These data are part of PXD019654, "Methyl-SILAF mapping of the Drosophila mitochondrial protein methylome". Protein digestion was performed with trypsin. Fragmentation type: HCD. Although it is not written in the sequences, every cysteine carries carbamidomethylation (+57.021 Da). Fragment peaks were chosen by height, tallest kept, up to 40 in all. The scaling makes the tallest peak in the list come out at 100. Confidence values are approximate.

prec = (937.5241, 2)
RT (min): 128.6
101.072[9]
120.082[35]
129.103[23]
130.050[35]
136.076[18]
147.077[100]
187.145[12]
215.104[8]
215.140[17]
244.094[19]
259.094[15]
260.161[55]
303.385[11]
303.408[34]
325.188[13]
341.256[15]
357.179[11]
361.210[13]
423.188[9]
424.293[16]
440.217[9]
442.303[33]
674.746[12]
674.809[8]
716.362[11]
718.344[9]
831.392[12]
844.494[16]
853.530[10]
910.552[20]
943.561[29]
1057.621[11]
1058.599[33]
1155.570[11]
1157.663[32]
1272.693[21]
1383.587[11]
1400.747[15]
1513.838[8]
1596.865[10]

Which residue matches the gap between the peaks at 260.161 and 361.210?
Delta = 101.049; match: threonine (T) (residue mass 101.048).

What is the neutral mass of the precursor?
The value is 1873.034 Da, the product of (m/z − 1.00728) and 2.

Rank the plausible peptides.
KLVTPTGFVDVDQLTLQ (near certain, 99%)

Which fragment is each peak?
147.077: y1
260.161: y2
361.210: y3
341.256: b3
442.303: b4
844.494: b8
943.561: b9
1058.599: b10
1157.663: b11
1272.693: b12
1400.747: b13
1513.838: b14
130.050: y1-NH3
424.293: b4-H2O
1596.865: b15-H2O
187.145: internal LT-CO
215.104: internal VD
215.140: internal LT
244.094: internal DQ
357.179: internal DQL
101.072: Q immonium
120.082: F immonium

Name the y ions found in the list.
y1, y2 and y3.